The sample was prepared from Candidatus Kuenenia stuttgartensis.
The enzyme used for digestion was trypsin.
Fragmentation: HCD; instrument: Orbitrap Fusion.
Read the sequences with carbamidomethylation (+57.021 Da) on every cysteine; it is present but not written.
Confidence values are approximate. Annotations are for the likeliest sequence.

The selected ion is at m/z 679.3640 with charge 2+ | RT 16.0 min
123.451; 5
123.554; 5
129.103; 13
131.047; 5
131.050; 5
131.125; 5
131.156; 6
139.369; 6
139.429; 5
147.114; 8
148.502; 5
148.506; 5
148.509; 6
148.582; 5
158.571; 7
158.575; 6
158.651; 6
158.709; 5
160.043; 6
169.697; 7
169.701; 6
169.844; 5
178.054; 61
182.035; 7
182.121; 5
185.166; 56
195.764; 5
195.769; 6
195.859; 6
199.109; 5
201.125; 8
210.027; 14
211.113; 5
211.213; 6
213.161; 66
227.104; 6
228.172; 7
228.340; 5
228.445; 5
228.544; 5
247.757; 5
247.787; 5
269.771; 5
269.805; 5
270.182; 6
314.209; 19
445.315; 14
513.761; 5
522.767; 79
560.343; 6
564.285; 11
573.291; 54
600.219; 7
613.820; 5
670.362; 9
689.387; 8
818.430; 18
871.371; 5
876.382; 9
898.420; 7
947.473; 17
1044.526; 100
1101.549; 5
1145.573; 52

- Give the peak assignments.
  129.103 is y1-H2O | 147.114 is y1 | 185.166 is a2 | 199.109 is internal-TP | 201.125 is internal-VT | 213.161 is b2 | 227.104 is internal-PE | 314.209 is b3 | 445.315 is y4 | 513.761 is y9-H2O^2 | 522.767 is y9^2 | 560.343 is y5 | 564.285 is y10-H2O^2 | 573.291 is y10^2 | 600.219 is internal-PEEED | 613.820 is y11-H2O^2 | 670.362 is p-H2O^2 | 689.387 is y6 | 818.430 is y7 | 947.473 is y8 | 1044.526 is y9 | 1145.573 is y10

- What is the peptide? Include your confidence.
  IVTPEEEDGLKK, 0.99

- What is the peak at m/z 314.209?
  Ion: b3. m/z: 314.209. Corresponds to the first 3 residues (IVT), charge 1+.

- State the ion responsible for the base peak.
  The ion y9 accounts for m/z 1044.526: the last 9 residues (PEEEDGLKK), charge 1+.

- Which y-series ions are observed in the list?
  y1, y4, y5, y6, y7, y8, y9 and y10.